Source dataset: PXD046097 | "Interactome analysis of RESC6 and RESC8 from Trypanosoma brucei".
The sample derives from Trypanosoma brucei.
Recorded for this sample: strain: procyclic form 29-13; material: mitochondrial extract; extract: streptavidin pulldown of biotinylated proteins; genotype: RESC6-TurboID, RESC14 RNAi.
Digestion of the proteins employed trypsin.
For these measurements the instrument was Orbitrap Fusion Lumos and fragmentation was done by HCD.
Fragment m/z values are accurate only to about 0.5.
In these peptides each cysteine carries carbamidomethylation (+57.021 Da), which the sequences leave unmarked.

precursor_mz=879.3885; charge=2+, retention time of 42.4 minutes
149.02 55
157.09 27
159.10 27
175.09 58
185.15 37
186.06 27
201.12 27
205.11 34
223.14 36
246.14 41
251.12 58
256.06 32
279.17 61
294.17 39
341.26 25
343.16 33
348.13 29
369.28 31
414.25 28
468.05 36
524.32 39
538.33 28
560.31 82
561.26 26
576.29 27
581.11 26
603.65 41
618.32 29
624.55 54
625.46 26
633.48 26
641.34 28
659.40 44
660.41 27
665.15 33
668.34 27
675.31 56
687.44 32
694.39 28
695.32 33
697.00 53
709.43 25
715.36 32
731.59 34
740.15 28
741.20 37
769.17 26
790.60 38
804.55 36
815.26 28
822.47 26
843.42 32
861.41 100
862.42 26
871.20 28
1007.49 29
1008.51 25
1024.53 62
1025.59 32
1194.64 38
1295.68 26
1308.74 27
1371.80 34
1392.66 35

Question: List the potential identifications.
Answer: DYSPTGIYADHEDFK (prob. 99%)

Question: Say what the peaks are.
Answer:
m/z 251.12: a_2
m/z 279.17: b_2
m/z 294.17: y_2
m/z 348.13: b_3-H2O
m/z 538.33: y_4
m/z 675.31: y_5
m/z 697.00: y_12^2
m/z 861.41: y_7
m/z 862.42: y_7 M+1
m/z 871.20: parent-NH3^2
m/z 1007.49: y_8-NH3
m/z 1024.53: y_8
m/z 1025.59: y_8 M+1
m/z 1194.64: y_10
m/z 1295.68: y_11
m/z 1392.66: y_12

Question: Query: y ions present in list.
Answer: y2, y4, y5, y7, y8, y10, y11 and y12.

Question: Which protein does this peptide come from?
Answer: Uncharacterized protein (Tb09.244.2670, Q38CY1), residues 393 to 407.

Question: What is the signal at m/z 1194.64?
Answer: m/z 1194.64 is assigned as y_10, that is, the last 10 residues (GIYADHEDFK), charge 1+.

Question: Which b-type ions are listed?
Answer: b2.